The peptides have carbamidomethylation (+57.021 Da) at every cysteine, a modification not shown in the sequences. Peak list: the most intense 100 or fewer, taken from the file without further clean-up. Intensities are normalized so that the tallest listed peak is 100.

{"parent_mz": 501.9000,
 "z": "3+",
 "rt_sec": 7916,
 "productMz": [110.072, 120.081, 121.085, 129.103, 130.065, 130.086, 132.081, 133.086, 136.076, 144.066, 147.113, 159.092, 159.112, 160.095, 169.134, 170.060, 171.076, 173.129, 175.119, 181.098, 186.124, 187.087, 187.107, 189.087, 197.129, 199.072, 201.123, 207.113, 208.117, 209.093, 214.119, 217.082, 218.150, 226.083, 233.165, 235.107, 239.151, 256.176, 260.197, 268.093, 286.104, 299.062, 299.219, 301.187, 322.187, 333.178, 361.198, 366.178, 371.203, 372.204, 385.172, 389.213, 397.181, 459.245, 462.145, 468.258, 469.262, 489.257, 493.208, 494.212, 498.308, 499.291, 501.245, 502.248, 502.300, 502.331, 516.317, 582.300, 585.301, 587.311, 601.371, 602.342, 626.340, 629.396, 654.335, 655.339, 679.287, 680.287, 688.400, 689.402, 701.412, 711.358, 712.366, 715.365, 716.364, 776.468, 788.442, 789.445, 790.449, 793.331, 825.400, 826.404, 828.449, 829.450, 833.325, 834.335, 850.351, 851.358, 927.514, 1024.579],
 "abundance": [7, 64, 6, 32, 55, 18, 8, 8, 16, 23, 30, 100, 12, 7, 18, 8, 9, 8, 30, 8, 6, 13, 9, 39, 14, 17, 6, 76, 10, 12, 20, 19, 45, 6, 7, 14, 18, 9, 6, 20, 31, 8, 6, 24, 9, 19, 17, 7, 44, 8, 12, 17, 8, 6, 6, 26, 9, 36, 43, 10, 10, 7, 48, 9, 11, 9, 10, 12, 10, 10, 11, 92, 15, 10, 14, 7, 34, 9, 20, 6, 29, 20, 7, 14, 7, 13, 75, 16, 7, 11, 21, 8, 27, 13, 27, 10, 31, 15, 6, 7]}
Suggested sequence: VRDPWGNWCDAK 99%
Modifications: only the fixed ones
Calculated mass: 1502.6725 Da
Error: +3.8 ppm
Intensity explained: 38%
Bond coverage: 10 of 11
Organism: Homo sapiens
Observed mass: 1502.678 Da
Annotated peaks: 120.081 is b2-NH3++; 129.103 is y1-H2O+; 130.086 is y1-NH3+; 147.113 is y1+; 159.092 is imm W; 160.095 is imm W 13C; 201.123 is y2-NH3+; 218.150 is y2+; 239.151 is b2-NH3+; 256.176 is b2+; 333.178 is y3+; 371.203 is b3+; 372.204 is b3+ 13C; 462.145 is int WCD; 468.258 is b4+; 469.262 is b4+ 13C; 493.208 is y4+; 494.212 is y4+ 13C; 626.340 is a5+; 654.335 is b5+; 655.339 is b5+ 13C; 679.287 is y5+; 680.287 is y5+ 13C; 711.358 is b6+; 712.366 is b6+ 13C; 793.331 is y6+; 825.400 is b7+; 826.404 is b7+ 13C; 833.325 is y7-NH3+; 834.335 is y7-NH3+ 13C; 850.351 is y7+; 851.358 is y7+ 13C

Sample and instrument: The sample material stems from Homo sapiens. Sample conditions: strain: HEK293T; material: cells; method: Q Exactive, data-dependent MS/MS. Digested with trypsin. Precursor fragmentation: HCD.